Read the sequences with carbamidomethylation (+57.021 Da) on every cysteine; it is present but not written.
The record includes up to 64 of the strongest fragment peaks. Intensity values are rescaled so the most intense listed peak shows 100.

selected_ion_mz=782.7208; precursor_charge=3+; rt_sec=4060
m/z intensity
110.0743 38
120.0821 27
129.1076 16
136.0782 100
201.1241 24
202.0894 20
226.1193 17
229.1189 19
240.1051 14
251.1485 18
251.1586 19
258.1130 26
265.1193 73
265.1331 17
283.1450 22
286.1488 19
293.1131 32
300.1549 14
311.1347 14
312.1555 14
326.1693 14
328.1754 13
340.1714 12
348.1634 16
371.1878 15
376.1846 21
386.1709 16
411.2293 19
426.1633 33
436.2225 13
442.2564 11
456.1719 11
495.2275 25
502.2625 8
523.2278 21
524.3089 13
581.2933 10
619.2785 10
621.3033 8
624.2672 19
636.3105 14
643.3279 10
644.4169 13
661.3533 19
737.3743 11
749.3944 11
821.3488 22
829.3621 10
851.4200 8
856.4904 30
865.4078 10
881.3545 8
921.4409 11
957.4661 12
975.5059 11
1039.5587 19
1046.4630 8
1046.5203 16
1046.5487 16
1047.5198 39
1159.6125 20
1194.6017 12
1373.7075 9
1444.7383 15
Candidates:
#1 YEYFDLAADVLAENAHLTYK (prob. 90%)
Mods: none
Theoretical neutral mass: 2345.1216 Da
Matched intensity: 36%
Backbone bonds with an ion: 9 of 19
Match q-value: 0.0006
Residues whose order the peaks leave open: Y1-E2, F4-A7, D9-V10, E13-H16, T18-K20
Labelled peaks:
Y immonium 136.0782
a2 265.1193
YFD internal 426.1633
b2 293.1131
F immonium 120.0821
FDL internal 376.1846
y10 1159.6125
y3 411.2293
y9 1046.5203
y13 1444.7383
DLA internal 300.1549
y4 524.3089
y8-18 957.4661
y14-18^2+ 749.3944
b3 456.1719
y8 975.5059
y12 1373.7075

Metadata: The origin of the sample is Mus musculus. Sample details: material: testis; genotype: pAcr-EGFP transgenic; extract: anti-GFP immunoprecipitation. Protein digestion was performed with trypsin. What were the spectra measured on? TripleTOF 5600.